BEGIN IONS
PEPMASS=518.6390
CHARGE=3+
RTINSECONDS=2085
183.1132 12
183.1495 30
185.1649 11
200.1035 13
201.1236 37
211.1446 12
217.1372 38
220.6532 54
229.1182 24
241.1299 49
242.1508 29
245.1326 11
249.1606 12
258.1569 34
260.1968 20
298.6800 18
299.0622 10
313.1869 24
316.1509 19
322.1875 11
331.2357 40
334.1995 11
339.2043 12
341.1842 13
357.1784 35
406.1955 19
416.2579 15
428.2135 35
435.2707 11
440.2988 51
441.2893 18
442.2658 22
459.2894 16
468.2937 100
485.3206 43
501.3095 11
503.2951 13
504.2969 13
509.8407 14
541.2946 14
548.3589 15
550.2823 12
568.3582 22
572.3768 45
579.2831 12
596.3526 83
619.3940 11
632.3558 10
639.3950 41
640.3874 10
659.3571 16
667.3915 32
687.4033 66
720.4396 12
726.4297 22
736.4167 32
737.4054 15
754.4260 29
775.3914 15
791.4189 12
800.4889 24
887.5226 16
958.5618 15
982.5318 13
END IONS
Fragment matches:
* 468.2937 = b4
* 596.3526 = b5
* 687.4033 = y6
* 440.2988 = a4
* 241.1299 = b2-NH3
* 572.3768 = y5
* 639.3950 = a6
* 331.2357 = y3
* 201.1236 = internal SL
* 357.1784 = internal DLQ
* 428.2135 = internal DLQA
* 258.1569 = b2
* 667.3915 = b6
* 736.4167 = b7-H2O
* 183.1495 = internal PI-CO
* 242.1508 = internal IQ
* 754.4260 = b7
* 229.1182 = internal LD
* 800.4889 = y7
* 313.1869 = internal IQA
* 442.2658 = y4-NH3
* 568.3582 = a5
* 726.4297 = a7
* 260.1968 = y2
* 316.1509 = internal SLD
* 298.6800 = b5^2
* 887.5226 = y8
* 459.2894 = y4
* 737.4054 = b7-NH3
* 958.5618 = y9
* 200.1035 = internal QA
* 982.5318 = b9
* 211.1446 = internal PI
* 339.2043 = internal PIQ
* 183.1132 = internal SL-H2O
* 334.1995 = b6^2
Best candidate: TRPIQASLDLQALK (high, 99%)
Mods: none; Molecular formula: C68H120N20O21; Theoretical neutral mass: 1552.8937 Da; Matched intensity: 71%; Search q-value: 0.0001; Neutral mass: 1552.895 Da

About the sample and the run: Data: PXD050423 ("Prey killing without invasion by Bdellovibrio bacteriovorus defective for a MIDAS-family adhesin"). Sample details: organism: Escherichia coli prey with Bdellovibrio bacteriovorus predator; strain: B. bacteriovorus HD100 Δbd0875 on E. coli S17-1; material: empty bdelloplasts enriched by Percoll gradient; genotype: predator deletion of bd0875 (MIDAS adhesin). The peptides come from proteins digested with trypsin. How were the spectra acquired? On Q Exactive, using HCD.